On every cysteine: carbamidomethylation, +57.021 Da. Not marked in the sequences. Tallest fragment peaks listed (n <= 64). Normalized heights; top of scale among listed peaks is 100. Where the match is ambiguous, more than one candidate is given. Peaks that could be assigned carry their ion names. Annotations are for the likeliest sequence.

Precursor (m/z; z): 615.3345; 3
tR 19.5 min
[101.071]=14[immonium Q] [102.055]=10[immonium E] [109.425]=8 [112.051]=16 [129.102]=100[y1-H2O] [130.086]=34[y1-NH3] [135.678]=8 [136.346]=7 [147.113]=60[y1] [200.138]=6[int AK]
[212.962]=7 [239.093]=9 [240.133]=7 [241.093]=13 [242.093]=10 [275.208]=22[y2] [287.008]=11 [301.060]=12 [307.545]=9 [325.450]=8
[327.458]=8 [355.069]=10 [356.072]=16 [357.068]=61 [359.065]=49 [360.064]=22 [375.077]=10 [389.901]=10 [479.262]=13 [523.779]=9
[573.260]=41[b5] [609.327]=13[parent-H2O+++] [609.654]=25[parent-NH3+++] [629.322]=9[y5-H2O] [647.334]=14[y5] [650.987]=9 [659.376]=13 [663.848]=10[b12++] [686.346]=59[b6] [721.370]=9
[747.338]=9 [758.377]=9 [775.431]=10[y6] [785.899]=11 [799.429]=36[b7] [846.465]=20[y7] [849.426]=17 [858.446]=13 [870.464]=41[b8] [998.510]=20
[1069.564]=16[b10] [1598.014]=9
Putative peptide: ASREEILAQAKENEKK (firm)
Mass error: +0.9 ppm
Matched intensity: 55%
Backbone bonds with an ion: 10 of 15
Protein: Myosin-9 (MYH9, P35579)
Location: 1659-1674
Taxon: Homo sapiens
Measured neutral mass: 1842.982 Da
Residues the ladder does not order: A1-E5, N13-E14

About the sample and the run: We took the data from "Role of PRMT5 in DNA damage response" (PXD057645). Source species: Homo sapiens. Sample conditions: treatment: untreated. The protein sample was treated with trypsin for digestion. Mass spectrometer Orbitrap Exploris 240, fragmentation HCD.